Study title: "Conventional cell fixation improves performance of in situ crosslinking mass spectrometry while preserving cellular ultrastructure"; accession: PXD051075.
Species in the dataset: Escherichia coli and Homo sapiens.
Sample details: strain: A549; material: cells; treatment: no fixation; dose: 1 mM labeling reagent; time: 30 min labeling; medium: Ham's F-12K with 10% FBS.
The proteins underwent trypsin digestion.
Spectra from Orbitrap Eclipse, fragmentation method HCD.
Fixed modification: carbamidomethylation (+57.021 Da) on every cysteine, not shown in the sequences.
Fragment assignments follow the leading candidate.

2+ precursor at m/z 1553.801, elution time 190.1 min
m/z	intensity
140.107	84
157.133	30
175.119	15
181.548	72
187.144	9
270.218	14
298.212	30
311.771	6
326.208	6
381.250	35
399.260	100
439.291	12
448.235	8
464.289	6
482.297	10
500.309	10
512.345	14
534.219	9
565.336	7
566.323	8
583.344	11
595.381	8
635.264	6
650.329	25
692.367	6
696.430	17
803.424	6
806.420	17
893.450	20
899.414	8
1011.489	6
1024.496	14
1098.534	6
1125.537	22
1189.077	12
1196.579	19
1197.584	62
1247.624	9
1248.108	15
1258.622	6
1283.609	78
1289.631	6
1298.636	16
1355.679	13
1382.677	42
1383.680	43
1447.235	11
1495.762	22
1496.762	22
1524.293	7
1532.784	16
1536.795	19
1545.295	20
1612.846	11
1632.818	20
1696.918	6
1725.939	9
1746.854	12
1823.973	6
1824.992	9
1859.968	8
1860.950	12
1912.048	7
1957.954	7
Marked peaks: y1 +R at 175.119 | y3 +CL at 448.235 | y5 +TT at 650.329 | y7 +GV at 806.420 | y8 +S at 893.450 | y9 +M at 1024.496 | y10 +T at 1125.537 | y11 +A at 1196.579 | y12 +S at 1283.609 | y13 +V at 1382.677 | y14 +L at 1495.762 | y15 +H at 1632.818 | y16 +N at 1746.854 | b3 +TLK(prop) at 399.260 | b4 +L at 512.345 | b16 at 1823.973 | y18-NH3 at 1957.954 | y24-NH3²⁺ at 1289.631 | b3-H2O at 381.250 | b5-H2O at 595.381 | b6-H2O at 696.430 | a2 at 187.144 | p-NH3²⁺ at 1545.295 | int(LK(prop)-CO) at 270.218 | int(LK(prop)) at 298.212 | int(K(prop)LTT) at 500.309 | int(PTYGD) at 534.219 | y13 13C at 1383.680 | y14 13C at 1496.762 | b16 13C at 1824.992
Best match: TLK(prop)LTTPTYGDLNHLVSATMSGVTTCLR
Probability correct: 0.90
PTMs: propionylation on K3 | Elemental formula: C134H224N36O44S2 | Theoretical neutral mass: 3105.5839 Da | Share of listed intensity explained: 56% | Stretches of unproven order: T1-K3, T5-L12, G22-V23, C26-L27